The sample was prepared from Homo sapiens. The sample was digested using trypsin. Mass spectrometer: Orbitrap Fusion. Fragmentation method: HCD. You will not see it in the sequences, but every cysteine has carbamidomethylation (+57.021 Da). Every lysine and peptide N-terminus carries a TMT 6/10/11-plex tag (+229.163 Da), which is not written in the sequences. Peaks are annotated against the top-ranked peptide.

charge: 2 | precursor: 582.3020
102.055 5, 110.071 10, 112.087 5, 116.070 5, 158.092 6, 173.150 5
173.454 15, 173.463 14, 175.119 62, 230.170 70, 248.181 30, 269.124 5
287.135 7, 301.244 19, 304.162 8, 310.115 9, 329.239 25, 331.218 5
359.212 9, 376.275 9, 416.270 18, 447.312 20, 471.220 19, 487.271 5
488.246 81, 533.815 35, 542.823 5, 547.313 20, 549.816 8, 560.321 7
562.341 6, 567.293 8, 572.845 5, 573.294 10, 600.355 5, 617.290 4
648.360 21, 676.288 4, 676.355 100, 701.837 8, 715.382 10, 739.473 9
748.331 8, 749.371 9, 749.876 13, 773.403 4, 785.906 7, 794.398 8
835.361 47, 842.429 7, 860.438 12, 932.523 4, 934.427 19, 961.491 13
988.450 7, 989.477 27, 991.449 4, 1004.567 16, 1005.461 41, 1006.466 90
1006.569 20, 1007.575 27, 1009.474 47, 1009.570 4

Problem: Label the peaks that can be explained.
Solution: 175.12 [y1] | 304.16 [y2] | 488.25 [y4] | 617.29 [y5] | 748.33 [y6] | 835.36 [y7] | 329.24 [b1] | 416.27 [b2] | 547.31 [b3] | 676.36 [b4] | 773.40 [b5] | 860.44 [b6] | 989.48 [b7] | 158.09 [y1-NH3] | 287.14 [y2-NH3] | 471.22 [y4-NH3] | 842.43 [b6-H2O] | 301.24 [a1] | 648.36 [a4] | 961.49 [a7] | 573.29 [precursor-H2O²⁺] | 102.06 [E immonium] | 112.09 [R-NH3 immonium] | 230.17 [tag ion]

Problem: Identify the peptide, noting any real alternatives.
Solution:
1. VSMEPSER - very high, 99%

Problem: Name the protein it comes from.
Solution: F-actin-uncapping protein LRRC16A (CARMIL1, Q5VZK9), residues 130 to 137.